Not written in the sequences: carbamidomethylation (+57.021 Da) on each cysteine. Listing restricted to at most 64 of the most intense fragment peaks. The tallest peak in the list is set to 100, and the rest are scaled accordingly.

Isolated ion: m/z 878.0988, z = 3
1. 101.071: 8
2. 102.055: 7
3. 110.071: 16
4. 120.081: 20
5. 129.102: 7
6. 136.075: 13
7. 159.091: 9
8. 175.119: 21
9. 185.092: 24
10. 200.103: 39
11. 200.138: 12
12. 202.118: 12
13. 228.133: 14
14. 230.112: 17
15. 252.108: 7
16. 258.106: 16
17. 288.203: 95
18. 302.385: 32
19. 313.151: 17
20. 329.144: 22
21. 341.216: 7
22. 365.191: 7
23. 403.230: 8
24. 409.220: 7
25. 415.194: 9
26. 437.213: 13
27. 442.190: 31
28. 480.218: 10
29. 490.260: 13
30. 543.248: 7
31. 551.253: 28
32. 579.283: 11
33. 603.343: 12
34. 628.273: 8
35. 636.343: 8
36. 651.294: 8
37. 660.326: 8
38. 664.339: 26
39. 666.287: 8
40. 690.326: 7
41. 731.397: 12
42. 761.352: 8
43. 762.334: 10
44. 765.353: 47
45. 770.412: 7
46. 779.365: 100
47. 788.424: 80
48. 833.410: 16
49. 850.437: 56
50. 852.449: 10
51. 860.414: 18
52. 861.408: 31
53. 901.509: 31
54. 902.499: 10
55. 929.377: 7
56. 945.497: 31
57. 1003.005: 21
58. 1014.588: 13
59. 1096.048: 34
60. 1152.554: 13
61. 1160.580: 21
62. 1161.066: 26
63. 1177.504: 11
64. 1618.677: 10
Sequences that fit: {"(+42.01)-AAQEWDWFQREELIGQISDIR": 0.99}
Modifications: acetylation on the N-terminus
Precursor mass error: +1.1 ppm
Cleavages seen: 15 of 20
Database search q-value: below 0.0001
Observed mass: 2631.275 Da
Order not fixed by the main ion series: A1-A2, F8-E12
Assignments: 175.119 y1+, 288.203 y2+, 403.230 y3+, 202.118 y3++, 490.260 y4+, 603.343 y5+, 731.397 y6+, 788.424 y7+, 901.509 y8+, 1014.588 y9+, 852.449 y14++, 945.497 y15++, 1003.005 y16++, 1096.048 y17++, 1160.580 y18++, 185.092 b2+, 313.151 b3+, 442.190 b4+, 628.273 b5+, 929.377 b7+, 1618.677 b12+, 770.412 y7-H2O+, 200.103 internal AQ, 230.112 internal QE-CO, 258.106 internal QE, 329.144 internal AQE, 415.194 internal REE, 543.248 internal QREE, 101.071 imm Q, 102.055 imm E, 120.081 imm F, 159.091 imm W, 902.499 y8+ 13C, 1161.066 y18++ 13C

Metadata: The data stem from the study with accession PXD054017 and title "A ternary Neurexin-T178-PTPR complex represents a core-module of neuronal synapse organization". Organisms in this study: Mus musculus and Rattus norvegicus. The sample: material: brain membrane fraction; treatment: none (input membranes); method: Q Exactive HF-X, HCD top25. Peptides were generated by digestion with trypsin. The peptide ions were fragmented by HCD.